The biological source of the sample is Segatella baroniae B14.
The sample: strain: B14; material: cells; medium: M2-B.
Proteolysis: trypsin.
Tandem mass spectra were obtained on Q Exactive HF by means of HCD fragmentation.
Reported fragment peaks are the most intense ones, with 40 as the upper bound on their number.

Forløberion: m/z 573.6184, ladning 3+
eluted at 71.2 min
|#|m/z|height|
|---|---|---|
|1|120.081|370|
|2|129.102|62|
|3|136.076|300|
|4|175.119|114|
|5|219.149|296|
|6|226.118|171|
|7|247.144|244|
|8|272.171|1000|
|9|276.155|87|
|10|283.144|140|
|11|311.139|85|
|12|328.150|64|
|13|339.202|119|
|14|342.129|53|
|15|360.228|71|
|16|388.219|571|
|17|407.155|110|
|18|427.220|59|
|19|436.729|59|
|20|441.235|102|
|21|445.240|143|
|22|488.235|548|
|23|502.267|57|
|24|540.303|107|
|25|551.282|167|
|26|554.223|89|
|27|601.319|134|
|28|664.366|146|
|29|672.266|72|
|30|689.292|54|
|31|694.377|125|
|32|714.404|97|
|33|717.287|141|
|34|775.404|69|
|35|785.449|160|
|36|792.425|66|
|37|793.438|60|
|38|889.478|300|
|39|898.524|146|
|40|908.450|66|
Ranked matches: {"FYENYLPQLYPGSK": "almost certain"}
Modified residues: none; Theoretical neutral mass: 1717.8352 Da; Precursor mass error: -1.0 ppm; Share of listed intensity explained: 45%; Bonds covered: 8 of 13; Species: Segatella baroniae; Measured neutral mass: 1717.833 Da; Stretches of unproven order: F1-Y2, E3-N4, P11-K14
Assigned peaks: 388.219 [y4], 551.282 [y5 +Y], 664.366 [y6 +L], 792.425 [y7 +Q], 889.478 [y8 +P], 445.240 [y8++], 311.139 [b2 +FY], 554.223 [b4 +EN], 717.287 [b5 +Y], 129.102 [y1-H2O], 775.404 [y7-NH3], 436.729 [y8-NH3++], 283.144 [a2], 689.292 [a5], 339.202 [int. LPQ], 407.155 [int. YEN], 502.267 [int. YLPQ], 120.081 [Imm-F], 136.076 [Imm-Y]
Probably mixed in: VFLAIIPDEK (2+, m/z 572.83): 247.144 [b2], 276.155 [y2], 360.228 [b3], 488.235 [y4], 601.319 [y5], 714.404 [y6], 898.524 [y8]